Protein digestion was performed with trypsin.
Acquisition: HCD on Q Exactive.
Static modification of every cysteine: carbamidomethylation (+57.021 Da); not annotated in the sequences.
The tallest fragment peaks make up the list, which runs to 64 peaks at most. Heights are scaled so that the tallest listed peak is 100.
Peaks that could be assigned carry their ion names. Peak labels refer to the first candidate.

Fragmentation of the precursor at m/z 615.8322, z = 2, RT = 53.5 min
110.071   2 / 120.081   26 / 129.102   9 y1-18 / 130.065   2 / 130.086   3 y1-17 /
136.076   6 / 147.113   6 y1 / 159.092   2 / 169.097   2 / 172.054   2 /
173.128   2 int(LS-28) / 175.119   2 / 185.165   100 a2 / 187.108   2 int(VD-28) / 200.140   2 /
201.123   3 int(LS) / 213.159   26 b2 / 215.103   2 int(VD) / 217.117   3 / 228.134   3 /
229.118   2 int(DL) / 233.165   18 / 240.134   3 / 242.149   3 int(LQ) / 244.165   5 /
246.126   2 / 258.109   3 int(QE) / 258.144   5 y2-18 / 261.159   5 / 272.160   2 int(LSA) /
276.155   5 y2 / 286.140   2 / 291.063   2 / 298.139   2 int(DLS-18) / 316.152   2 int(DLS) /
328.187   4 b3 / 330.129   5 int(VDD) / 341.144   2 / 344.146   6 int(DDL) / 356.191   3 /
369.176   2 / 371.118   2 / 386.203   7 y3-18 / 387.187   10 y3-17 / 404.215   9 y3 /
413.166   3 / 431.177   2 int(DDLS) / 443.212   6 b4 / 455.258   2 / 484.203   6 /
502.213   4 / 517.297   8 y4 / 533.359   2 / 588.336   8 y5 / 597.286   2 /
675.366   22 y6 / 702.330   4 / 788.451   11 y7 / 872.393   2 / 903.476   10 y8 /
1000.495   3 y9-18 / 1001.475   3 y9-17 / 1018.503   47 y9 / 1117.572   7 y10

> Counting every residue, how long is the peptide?
11 residues long.

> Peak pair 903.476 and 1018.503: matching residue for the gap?
Taking the difference yields 115.027, in agreement with aspartate (D), residue mass 115.027.

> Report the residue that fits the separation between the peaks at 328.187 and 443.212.
The difference is 115.025, which corresponds to aspartate (D), residue mass 115.027.

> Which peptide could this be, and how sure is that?
#1 LVDDLSALQEK	99%